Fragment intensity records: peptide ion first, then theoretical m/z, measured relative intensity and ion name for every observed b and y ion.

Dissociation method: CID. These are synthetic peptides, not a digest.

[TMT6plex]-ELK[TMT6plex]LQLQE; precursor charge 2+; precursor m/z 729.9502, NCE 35
359.2128 | 8% "b1";
389.2031 | 1% "y3";
471.8231 | 8% "b4 2+";
472.2969 | 9% "b2";
535.8524 | 40% "b5 2+";
592.3943 | 56% "b6 2+";
630.3457 | 1% "y5";
656.4236 | 100% "b7 2+";
829.5547 | 7% "b3";
942.6389 | 6% "b4";
987.6036 | 4% "y6";
1070.6974 | 9% "b5";
1100.6876 | 8% "y7";
1183.7815 | 6% "b6"

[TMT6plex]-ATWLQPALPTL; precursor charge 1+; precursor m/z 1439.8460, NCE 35
588.3343 | 9% "b3";
611.3763 | 2% "y6";
701.4184 | 21% "b4";
829.4769 | 79% "b5";
926.5297 | 3% "b6";
997.5668 | 33% "b7";
1110.6509 | 100% "b8";
1308.7513 | 6% "b10"

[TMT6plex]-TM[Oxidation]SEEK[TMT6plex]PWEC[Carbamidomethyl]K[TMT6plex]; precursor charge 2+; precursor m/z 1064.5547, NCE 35
331.2179 | 2% "b1";
376.2757 | 9% "y1";
478.2533 | 2% "b2";
536.3064 | 34% "y2";
653.3731 | 17% "y6 2+";
665.3490 | 14% "y3";
694.3279 | 7% "b4";
717.8944 | 17% "y7 2+";
732.3839 | 3% "b8 2+";
782.4157 | 4% "y8 2+";
796.9052 | 7% "b9 2+";
823.3705 | 24% "b5";
825.9317 | 9% "y9 2+";
851.4283 | 4% "y4";
876.9205 | 7% "b10 2+";
899.4494 | 5% "y10 2+";
948.4811 | 100% "y5";
1180.6284 | 44% "b6";
1277.6812 | 2% "b7";
1305.7389 | 56% "y6";
1434.7815 | 19% "y7";
1463.7605 | 7% "b8";
1563.8241 | 4% "y8";
1592.8031 | 21% "b9";
1650.8562 | 10% "y9";
1752.8337 | 5% "b10";
1797.8916 | 3% "y10"

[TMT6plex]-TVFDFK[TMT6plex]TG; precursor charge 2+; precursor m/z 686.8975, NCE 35
331.2179 | 36% "b1";
430.2863 | 38% "b2";
521.7922 | 2% "y7 2+";
534.3448 | 18% "y3";
577.3547 | 27% "b3";
598.8576 | 78% "b6 2+";
649.3815 | 37% "b7 2+";
681.4133 | 100% "y4";
692.3817 | 96% "b4";
796.4402 | 29% "y5";
839.4501 | 21% "b5";
943.5087 | 62% "y6";
1042.5770 | 46% "y7";
1196.7080 | 3% "b6"

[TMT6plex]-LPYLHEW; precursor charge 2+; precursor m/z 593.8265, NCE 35
205.0972 | 1% "y1";
334.1397 | 2% "y2";
343.2543 | 7% "b1";
427.2603 | 43% "b5 2+";
471.1987 | 8% "y3";
491.7816 | 100% "b6 2+";
584.2827 | 15% "y4";
603.3704 | 4% "b3";
716.4544 | 36% "b4";
844.3988 | 6% "y6";
853.5134 | 18% "b5";
982.5559 | 1% "b6"

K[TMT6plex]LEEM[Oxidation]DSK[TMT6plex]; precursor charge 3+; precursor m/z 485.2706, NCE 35
236.1783 | 2% "b2 2+";
289.6710 | 2% "y3 2+";
300.6996 | 3% "b3 2+";
363.1887 | 67% "y4 2+";
365.2209 | 12% "b4 2+";
376.2757 | 58% "y1";
427.7100 | 36% "y5 2+";
438.7386 | 71% "b5 2+";
463.3078 | 100% "y2";
471.3492 | 55% "b2";
492.2313 | 2% "y6 2+";
496.2520 | 52% "b6 2+";
539.7680 | 52% "b7 2+";
548.7733 | 2% "y7 2+";
578.3347 | 83% "y3";
600.3918 | 70% "b3";
725.3701 | 12% "y4";
729.4344 | 41% "b4";
876.4698 | 1% "b5"

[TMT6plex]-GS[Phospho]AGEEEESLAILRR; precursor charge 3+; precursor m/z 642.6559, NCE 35
222.6557 | 2% "y3 2+";
279.1977 | 3% "y4 2+";
287.1917 | 7% "b1";
314.7163 | 11% "y5 2+";
331.2201 | 10% "y2";
371.2583 | 6% "y6 2+";
414.7743 | 37% "y7 2+";
444.3041 | 13% "y3";
454.1900 | 14% "b2";
479.2956 | 26% "y8 2+";
525.2272 | 9% "b3";
543.8170 | 38% "y9 2+";
557.3882 | 25% "y4";
582.2486 | 29% "b4";
608.3383 | 69% "y10 2+";
628.4253 | 100% "y5";
672.8595 | 13% "y11 2+";
701.3702 | 37% "y12 2+";
711.2912 | 31% "b5";
736.8888 | 99% "y13 2+";
741.5094 | 9% "y6";
820.3880 | 10% "y14 2+";
828.5414 | 38% "y7";
840.3338 | 21% "b6";
876.4244 | 68% "b14 2+";
957.5840 | 3% "y8";
969.3764 | 12% "b7";
1098.4189 | 5% "b8";
1185.4510 | 1% "b9";
1298.5350 | 1% "b10";
1369.5721 | 2% "b11";
1482.6562 | 1% "b12";
1595.7404 | 1% "b13"

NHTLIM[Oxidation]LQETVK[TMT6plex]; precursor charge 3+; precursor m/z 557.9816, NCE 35
238.1757 | 2% "y2 2+";
252.1091 | 2% "b2";
288.6996 | 3% "y3 2+";
353.1568 | 3% "b3";
363.6838 | 3% "b6 2+";
376.2757 | 100% "y1";
417.2502 | 2% "y5 2+";
420.2258 | 9% "b7 2+";
466.2408 | 9% "b4";
473.7922 | 16% "y6 2+";
475.3441 | 28% "y2";
484.2551 | 14% "b8 2+";
547.3099 | 25% "y7 2+";
576.3918 | 28% "y3";
579.3250 | 17% "b5";
599.3002 | 34% "b10 2+";
603.8519 | 7% "y8 2+";
648.8345 | 40% "b11 2+";
660.3939 | 3% "y9 2+";
705.4344 | 21% "y4";
710.9178 | 5% "y10 2+";
726.3604 | 15% "b6";
779.4472 | 1% "y11 2+";
833.4930 | 1% "y5";
839.4444 | 5% "b7";
967.5030 | 5% "b8";
1096.5455 | 1% "b9"

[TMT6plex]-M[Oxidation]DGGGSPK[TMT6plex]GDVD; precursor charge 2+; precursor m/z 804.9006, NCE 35
492.2325 | 17% "b2";
602.8234 | 8% "b8 2+";
688.8477 | 100% "b10 2+";
738.3818 | 33% "b11 2+";
859.4723 | 8% "y6";
1117.5687 | 42% "y10"

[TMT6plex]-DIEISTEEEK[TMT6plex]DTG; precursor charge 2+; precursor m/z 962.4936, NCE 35
345.1971 | 13% "b1";
458.2812 | 8% "b2";
587.3238 | 33% "b3";
649.3718 | 10% "y4";
700.4079 | 14% "b4";
778.4144 | 9% "y5";
787.4399 | 7% "b5";
816.9402 | 16% "b10 2+";
874.4537 | 100% "b11 2+";
888.4876 | 3% "b6";
907.4570 | 10% "y6";
924.9776 | 12% "b12 2+";
1017.5302 | 7% "b7";
1036.4996 | 6% "y7";
1137.5472 | 10% "y8";
1146.5728 | 8% "b8";
1224.5793 | 29% "y9";
1275.6154 | 8% "b9";
1337.6633 | 15% "y10";
1466.7059 | 8% "y11";
1579.7900 | 7% "y12"